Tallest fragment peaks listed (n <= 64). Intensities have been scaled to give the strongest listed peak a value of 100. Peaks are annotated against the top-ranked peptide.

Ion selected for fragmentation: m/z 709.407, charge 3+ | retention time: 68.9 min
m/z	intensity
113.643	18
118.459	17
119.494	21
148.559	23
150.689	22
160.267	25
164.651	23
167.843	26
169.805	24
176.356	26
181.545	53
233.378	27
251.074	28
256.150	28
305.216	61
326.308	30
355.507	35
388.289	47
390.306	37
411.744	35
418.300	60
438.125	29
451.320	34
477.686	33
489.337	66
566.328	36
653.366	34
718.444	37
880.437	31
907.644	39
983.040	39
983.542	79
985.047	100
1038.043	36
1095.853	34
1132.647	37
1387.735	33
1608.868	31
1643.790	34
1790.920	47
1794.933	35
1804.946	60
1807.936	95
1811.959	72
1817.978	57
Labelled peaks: 451.320 = y1, 418.300 = b1, 489.337 = b2, 718.444 = b4, 566.328 = b7++, 390.306 = a1, 305.216 = whole tag
Hits:
1. [TMTpro]-LATQRQEIESTNK[TMTpro] 90%
Mods: a TMTpro tag on the N-terminus and a TMTpro tag on K13
Formula: C78[13C]14H158N22[15N]4O30
Monoisotopic mass: 2125.1988 Da
Bonds covered: 5 of 12
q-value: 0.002
Neutral mass: 2125.199 Da
Order taken from the database: T3-Q4, R5-E7, I8-N12

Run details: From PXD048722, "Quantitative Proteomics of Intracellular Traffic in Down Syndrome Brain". This one is from Mus musculus. The proteins had been digested by trypsin. The measurements were made on Orbitrap Fusion.